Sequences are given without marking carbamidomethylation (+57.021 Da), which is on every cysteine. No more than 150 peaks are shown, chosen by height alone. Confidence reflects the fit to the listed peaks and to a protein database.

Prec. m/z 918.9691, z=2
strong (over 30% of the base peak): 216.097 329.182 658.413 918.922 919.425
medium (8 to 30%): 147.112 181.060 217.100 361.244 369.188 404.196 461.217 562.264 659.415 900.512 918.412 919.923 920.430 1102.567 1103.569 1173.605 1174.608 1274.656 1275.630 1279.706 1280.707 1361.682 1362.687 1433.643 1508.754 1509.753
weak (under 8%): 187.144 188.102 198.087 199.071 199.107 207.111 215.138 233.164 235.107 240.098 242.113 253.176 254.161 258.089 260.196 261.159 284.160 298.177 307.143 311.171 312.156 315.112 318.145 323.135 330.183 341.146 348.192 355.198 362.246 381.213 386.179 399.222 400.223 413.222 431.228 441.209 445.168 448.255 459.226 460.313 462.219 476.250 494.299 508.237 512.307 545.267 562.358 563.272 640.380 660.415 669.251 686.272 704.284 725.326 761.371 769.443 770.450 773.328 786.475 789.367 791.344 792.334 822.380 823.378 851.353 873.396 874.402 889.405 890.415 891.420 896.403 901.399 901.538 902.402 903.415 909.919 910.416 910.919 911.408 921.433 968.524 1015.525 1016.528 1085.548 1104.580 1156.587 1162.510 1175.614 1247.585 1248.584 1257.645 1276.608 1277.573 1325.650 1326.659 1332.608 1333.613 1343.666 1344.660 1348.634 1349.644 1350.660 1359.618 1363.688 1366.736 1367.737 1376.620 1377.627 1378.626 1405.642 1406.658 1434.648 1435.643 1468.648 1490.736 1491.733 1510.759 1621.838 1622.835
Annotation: 147.112 = y1 +K, 260.196 = y2 +I, 361.244 = y3 +T, 460.313 = y4 +V, 658.413 = y6 +PT, 786.475 = y7 +Q, 900.512 = y8 +N, 1102.567 = y10 +SD, 1173.605 = y11 +A, 1274.656 = y12 +T, 1361.682 = y13 +S, 1508.754 = y14 +F, 1621.838 = y15 +I, 216.097 = b2 +SQ, 329.182 = b3 +I, 476.250 = b4 +F, 769.443 = y7-NH3, 1085.548 = y10-NH3, 1156.587 = y11-NH3, 1343.666 = y13-H2O, 1344.660 = y13-NH3, 1490.736 = y14-H2O, 1491.733 = y14-NH3, 198.087 = b2-H2O, 199.071 = b2-NH3, 311.171 = b3-H2O, 312.156 = b3-NH3, 459.226 = b4-NH3, 545.267 = b5-H2O, 1359.618 = b13-H2O, 188.102 = a2, 448.255 = a4, 187.144 = int TI-CO, 199.107 = int PT, 207.111 = int FS-CO, 215.138 = int TI, 233.164 = int IF-CO, 235.107 = int FS, 261.159 = int IF, 298.177 = int PTV, 330.183 = int IFS-H2O, 348.192 = int IFS, 399.222 = int PTVT, 441.209 = int NQPT, 445.168 = int SDNQ, 512.307 = int PTVTI, 217.100 = b2 isotope, 362.246 = y3 isotope, 400.223 = int PTVT isotope, 659.415 = y6 isotope, 660.415 = y6 2nd isotope, 770.450 = y7-NH3 isotope, 1103.569 = y10 isotope, 1104.580 = y10 2nd isotope, 1174.608 = y11 isotope, 1175.614 = y11 2nd isotope, 1362.687 = y13 isotope, 1363.688 = y13 2nd isotope, 1509.753 = y14 isotope, 1510.759 = y14 2nd isotope, 1622.835 = y15 isotope
Peptide: SQIFSTASDNQPTVTIK, high
Elemental formula: C79H129N21O29
Precursor mass error: -1.6 ppm
Explained intensity: 49%
Bonds covered: 13 of 16
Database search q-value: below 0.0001
Species: Homo sapiens
Neutral mass: 1835.924 Da

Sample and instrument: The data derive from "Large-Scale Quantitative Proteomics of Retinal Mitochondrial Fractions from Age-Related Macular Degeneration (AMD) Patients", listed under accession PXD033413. The sample was prepared from Homo sapiens. Protease for the digest: trypsin. Instrument used: Orbitrap Fusion Lumos.